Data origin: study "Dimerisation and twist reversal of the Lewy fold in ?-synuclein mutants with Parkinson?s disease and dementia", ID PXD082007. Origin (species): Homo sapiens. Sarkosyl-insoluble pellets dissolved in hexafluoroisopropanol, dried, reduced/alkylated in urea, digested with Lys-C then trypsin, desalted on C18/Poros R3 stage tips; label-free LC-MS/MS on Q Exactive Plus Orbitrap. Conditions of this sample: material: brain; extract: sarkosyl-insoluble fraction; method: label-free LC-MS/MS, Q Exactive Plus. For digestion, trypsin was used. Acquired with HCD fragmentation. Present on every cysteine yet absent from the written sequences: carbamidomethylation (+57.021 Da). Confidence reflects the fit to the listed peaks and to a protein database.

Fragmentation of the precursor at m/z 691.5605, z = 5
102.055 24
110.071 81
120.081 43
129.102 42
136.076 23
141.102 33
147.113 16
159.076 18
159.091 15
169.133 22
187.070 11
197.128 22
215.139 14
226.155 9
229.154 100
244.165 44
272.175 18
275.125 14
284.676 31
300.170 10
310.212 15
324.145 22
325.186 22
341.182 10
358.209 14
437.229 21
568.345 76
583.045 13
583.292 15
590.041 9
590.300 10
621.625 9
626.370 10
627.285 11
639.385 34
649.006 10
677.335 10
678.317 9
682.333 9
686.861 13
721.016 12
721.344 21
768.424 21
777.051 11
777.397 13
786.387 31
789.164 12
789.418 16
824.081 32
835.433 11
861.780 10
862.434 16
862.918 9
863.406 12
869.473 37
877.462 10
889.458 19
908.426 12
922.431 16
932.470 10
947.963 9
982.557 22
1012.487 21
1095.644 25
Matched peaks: 102.055 immonium E, 110.071 immonium H, 120.081 immonium F, 129.102 y1-H2O+, 136.076 immonium Y, 147.113 y1+, 159.091 immonium W, 197.128 internal-TL-H2O, 215.139 internal-TL, 226.155 y2-H2O+, 244.165 y2+, 272.175 a2+, 275.125 internal-HH, 284.676 y5++, 300.170 b2+, 324.145 internal-WH, 325.186 internal-PLN, 341.182 y3-NH3+, 358.209 y3+, 437.229 b3+, 568.345 y5+, 639.385 y6+, 768.424 y7+, 869.473 y8+, 982.557 y9+, 1095.644 y10+
Possible identities:
* IWHHTFYNELRVAPEEHPTLLTEAPLNPK with an M+1 precursor [low, 50%]
* IWHHTFYN(deam)ELRVAPEEHPTLLTEAPLNPK [very low, 35%]
* anything else [very low, 15%]
A deamidated peptide is hard to tell from a heavier isotope of the unmodified one.
Observed mass: 3452.766 Da (M+1 peak)